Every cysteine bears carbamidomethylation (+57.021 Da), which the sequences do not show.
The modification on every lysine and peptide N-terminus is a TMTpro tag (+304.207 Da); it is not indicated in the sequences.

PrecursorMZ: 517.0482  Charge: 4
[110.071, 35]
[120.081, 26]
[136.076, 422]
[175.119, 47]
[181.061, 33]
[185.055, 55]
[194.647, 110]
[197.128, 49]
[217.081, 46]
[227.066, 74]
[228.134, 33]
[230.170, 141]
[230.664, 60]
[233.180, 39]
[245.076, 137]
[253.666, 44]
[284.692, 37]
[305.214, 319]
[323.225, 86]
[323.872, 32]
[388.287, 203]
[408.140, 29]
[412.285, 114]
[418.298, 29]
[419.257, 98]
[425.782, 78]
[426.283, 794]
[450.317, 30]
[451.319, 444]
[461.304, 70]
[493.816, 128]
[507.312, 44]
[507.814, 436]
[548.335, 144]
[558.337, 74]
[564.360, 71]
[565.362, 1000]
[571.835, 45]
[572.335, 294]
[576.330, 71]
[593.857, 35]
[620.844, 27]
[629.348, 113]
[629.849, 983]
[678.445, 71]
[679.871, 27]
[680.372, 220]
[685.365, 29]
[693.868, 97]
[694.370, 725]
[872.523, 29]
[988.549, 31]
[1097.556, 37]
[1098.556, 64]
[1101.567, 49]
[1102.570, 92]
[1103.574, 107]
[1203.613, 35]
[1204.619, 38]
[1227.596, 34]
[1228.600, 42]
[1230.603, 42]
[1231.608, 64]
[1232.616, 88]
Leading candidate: NKYEDEINK (prob. 99%)
Molecular formula: C73[13C]21H152N16[15N]6O28 | Calculated monoisotopic mass: 2064.1673 Da | Cleavages seen: 8 of 8 | Residues whose order the peaks leave open: none
Interpreted peaks:
y1: 451.319
y2: 565.362
y3: 678.445
b1: 419.257
b2²⁺: 426.283
b3²⁺: 507.814
b4²⁺: 572.335
b5²⁺: 629.849
b6²⁺: 694.370
y2-NH3: 548.335
b5-H2O²⁺: 620.844
b6-H2O²⁺: 685.365
int. ED-CO: 217.081
int. ED-H2O: 227.066
int. IN: 228.134
int. ED: 245.076
int. YED: 408.140
immonium Y: 136.076
tag ion: 305.214

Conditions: Material from Homo sapiens was analysed. The proteins were cleaved with trypsin. MS/MS on Orbitrap Exploris 480, fragmentation by HCD.